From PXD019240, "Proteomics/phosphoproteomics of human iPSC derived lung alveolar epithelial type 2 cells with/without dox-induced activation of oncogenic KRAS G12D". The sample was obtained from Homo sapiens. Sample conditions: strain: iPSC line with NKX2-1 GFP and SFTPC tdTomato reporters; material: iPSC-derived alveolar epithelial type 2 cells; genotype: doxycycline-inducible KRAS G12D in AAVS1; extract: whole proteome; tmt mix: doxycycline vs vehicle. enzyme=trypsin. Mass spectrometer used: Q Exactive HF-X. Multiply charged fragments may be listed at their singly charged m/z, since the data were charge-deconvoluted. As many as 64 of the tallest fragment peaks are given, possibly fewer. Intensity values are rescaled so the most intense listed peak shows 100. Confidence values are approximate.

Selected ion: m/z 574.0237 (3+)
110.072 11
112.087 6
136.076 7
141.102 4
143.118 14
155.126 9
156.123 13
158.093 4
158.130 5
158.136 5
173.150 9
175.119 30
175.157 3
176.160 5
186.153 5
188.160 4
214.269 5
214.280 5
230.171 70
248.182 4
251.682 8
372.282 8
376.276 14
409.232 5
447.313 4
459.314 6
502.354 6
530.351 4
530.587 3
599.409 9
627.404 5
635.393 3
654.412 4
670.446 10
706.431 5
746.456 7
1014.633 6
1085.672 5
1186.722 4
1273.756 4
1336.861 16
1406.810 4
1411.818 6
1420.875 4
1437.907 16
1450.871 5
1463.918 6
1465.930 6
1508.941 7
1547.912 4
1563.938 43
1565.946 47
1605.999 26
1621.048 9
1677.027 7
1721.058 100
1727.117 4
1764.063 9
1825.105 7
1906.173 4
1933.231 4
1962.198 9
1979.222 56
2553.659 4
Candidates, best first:
#1 (+229.16)-GK(+100.02)K(+229.16)AAATSAK(+229.16): long shot
Observed mass: 1719.049 Da
Annotation:
ion	m/z
y1	376.276
y2	447.313
y4	635.393
y5	706.431
b5	1014.633
b6	1085.672
b7	1186.722
b8	1273.756
cleaved tag	230.171